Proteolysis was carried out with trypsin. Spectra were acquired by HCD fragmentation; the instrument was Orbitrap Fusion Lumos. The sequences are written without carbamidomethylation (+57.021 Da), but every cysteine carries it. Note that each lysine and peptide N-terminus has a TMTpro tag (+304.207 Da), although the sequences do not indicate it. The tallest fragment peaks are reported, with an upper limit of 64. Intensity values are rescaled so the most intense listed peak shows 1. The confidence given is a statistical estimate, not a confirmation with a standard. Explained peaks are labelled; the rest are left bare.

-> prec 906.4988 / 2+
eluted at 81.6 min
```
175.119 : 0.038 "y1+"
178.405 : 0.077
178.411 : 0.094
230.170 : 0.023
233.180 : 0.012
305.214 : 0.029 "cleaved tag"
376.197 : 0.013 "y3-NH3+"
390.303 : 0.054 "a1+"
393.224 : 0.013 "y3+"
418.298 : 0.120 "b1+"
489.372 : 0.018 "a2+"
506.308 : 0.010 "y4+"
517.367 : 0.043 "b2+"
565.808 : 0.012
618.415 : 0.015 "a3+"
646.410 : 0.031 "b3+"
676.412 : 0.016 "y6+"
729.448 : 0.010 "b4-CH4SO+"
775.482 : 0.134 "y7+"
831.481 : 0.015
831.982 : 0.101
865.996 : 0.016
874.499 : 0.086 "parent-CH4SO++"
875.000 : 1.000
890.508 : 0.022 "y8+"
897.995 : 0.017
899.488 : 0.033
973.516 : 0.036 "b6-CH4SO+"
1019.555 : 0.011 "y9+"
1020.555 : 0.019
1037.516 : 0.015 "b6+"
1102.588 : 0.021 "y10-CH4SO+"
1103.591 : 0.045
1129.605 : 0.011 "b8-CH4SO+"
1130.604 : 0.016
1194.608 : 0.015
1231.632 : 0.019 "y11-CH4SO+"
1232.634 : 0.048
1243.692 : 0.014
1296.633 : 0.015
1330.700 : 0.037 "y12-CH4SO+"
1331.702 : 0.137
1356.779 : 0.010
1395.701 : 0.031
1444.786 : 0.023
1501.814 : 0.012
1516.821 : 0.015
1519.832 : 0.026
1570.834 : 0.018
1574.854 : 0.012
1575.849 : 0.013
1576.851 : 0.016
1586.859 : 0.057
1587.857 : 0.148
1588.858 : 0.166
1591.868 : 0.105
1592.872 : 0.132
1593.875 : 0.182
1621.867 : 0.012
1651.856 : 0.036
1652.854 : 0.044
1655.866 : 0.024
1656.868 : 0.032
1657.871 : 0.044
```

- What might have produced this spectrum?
  IVEM[Oxidation]EDVGLLFAR (prob. 0.99)

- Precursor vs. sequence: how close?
  Calculated m/z 906.4985 implies an error of +0.4 ppm.